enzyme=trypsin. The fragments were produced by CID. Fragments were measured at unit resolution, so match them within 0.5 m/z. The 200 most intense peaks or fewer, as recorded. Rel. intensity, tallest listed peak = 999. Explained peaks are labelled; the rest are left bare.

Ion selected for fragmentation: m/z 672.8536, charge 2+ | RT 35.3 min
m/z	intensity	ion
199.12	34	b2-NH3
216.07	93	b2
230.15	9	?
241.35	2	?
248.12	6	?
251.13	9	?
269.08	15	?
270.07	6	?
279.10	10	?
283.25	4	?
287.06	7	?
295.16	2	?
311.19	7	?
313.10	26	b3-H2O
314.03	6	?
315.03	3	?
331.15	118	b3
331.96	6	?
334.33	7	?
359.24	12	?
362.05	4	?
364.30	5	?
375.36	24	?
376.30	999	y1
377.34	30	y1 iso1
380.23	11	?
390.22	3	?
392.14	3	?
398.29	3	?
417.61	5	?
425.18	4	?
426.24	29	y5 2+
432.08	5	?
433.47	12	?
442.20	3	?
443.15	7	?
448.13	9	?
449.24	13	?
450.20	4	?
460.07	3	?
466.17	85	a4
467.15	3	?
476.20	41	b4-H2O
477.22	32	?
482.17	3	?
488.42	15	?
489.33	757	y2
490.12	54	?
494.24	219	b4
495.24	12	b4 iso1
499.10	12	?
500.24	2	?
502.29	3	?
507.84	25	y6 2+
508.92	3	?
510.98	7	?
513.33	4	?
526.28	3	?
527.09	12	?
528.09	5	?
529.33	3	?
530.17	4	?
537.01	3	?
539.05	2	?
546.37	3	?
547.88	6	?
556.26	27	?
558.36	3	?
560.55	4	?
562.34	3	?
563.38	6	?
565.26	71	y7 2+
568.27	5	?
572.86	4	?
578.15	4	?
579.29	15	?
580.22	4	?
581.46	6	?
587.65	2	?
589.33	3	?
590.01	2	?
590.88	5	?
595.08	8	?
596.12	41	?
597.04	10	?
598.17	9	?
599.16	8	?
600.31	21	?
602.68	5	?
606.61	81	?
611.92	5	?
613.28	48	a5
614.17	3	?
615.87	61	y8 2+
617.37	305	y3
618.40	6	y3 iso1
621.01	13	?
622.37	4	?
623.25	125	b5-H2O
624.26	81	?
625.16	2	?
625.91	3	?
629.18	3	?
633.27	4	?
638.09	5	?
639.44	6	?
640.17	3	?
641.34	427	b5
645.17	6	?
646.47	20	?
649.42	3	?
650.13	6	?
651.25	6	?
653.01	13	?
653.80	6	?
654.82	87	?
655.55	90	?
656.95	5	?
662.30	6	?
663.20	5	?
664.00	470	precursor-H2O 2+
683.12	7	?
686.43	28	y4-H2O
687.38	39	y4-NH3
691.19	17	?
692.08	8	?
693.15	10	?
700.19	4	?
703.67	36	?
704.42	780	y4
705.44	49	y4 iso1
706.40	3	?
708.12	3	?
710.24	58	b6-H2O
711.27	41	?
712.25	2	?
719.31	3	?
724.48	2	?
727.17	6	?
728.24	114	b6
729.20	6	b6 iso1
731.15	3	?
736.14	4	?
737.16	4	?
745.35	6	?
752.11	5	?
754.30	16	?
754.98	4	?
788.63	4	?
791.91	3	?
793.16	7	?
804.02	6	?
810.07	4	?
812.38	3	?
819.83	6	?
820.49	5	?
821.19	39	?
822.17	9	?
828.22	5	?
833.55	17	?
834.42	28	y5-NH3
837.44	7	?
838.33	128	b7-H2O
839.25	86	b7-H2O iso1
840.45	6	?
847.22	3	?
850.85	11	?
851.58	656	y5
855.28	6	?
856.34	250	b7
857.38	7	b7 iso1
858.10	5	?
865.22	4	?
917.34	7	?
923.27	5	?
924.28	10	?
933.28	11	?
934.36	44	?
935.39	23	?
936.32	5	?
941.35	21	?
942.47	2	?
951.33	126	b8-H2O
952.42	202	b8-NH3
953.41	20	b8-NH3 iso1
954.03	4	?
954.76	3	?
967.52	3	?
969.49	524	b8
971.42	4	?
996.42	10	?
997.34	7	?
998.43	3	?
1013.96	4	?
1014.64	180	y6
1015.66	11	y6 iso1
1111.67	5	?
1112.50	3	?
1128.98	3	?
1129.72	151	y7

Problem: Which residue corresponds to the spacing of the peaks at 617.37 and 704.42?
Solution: The gap is 87.05, which matches serine (S), residue mass 87.03.

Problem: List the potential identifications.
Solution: NTDYFSQLK[+229.1629]
How sure: 99%
Next best: -